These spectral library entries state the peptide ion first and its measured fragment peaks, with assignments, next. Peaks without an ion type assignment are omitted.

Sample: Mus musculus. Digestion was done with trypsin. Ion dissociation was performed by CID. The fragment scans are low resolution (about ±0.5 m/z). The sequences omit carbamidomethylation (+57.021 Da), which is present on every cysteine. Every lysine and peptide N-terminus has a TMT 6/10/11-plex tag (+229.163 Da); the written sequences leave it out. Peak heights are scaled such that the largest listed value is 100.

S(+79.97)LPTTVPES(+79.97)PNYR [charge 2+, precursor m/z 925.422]
412.24 27 b2-H3PO4
549.17 44 y4
550.11 7 y4 13C
618.11 7 y5-H3PO4
716.09 7 y5
791.17 7 b5-H2O
809.20 7 b5
810.31 21 b6-H3PO4
844.21 69 y7-H3PO4
845.20 23 y6
890.24 100 b6-H2O
891.31 16 b6-H2O 13C
908.37 33 b6
909.56 7 b6 13C
942.18 91 y7
943.40 19 y8-H3PO4
1041.25 10 y8
1134.52 7 b8
1242.43 14 y11-H3PO4
1340.42 16 y11
1341.55 6 y11 13C
Est. probability: 98%

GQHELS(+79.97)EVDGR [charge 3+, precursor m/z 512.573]
232.17 40 y2
276.97 21 b3^2
341.10 32 b4^2
398.05 73 b5^2
415.19 25 b2
446.27 11 y4
595.59 17 b8^2
604.21 100 b9-H3PO4^2
Est. probability: 99%